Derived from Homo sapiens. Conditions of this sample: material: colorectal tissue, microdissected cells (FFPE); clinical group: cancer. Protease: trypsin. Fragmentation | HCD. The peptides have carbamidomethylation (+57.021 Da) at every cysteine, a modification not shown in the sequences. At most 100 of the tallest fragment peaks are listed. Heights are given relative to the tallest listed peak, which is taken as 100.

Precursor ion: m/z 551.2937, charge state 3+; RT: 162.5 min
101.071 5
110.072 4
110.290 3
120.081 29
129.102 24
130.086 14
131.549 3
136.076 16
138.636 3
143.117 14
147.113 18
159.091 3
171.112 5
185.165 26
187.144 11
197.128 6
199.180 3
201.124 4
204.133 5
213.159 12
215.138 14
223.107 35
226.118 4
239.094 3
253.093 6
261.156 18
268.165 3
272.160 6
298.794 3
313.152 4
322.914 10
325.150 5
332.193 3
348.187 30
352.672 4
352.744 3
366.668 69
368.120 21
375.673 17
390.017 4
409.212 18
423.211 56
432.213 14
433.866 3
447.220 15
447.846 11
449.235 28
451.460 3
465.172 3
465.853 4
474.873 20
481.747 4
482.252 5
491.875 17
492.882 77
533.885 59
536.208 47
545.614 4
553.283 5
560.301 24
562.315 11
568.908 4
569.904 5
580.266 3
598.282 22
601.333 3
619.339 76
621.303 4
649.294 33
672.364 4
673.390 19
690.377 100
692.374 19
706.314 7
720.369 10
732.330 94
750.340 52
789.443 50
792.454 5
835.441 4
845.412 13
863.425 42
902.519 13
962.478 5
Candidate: HDDPALTLVAGLTSNK (99%)
Modifications: none
Chemical formula: C71H118N20O25
Precursor error: +1.0 ppm
Share of listed intensity explained: 64%
Bond coverage: 14 of 15
Protein match: Pyridoxal-dependent decarboxylase domain-containing protein 1 (PDXDC1, Q6P996)
Residues: 316-331
Protein's organism: Homo sapiens
Peak labels: y7 (690.377) | b7-H2O (732.330) | y6 (619.339) | b7-H2O 2+ (366.668) | b8-H2O 2+ (423.211) | b7 (750.340) | y8 (789.443) | b5 (536.208) | b8 (863.425) | b6 (649.294) | y3 (348.187) | y4 (449.235) | internal LV-CO (185.165) | y1-H2O (129.102) | b3 (368.120) | y1 (147.113) | y2 (261.156) | b7 2+ (375.673) | internal LT (215.138) | internal VA-CO (143.117) | b8 2+ (432.213) | y1-NH3 (130.086) | b8-H2O (845.412) | internal LV (213.159) | internal LT-CO (187.144) | y5 (562.315) | internal LT-H2O (197.128) | b2 (253.093) | internal GLT (272.160) | b6 2+ (325.150) | internal VA (171.112) | Imm-H (110.072) | parent-NH3 3+ (545.614) | b9 2+ (481.747) | y7-H2O (672.364) | y6-H2O (601.333) | b4 (465.172)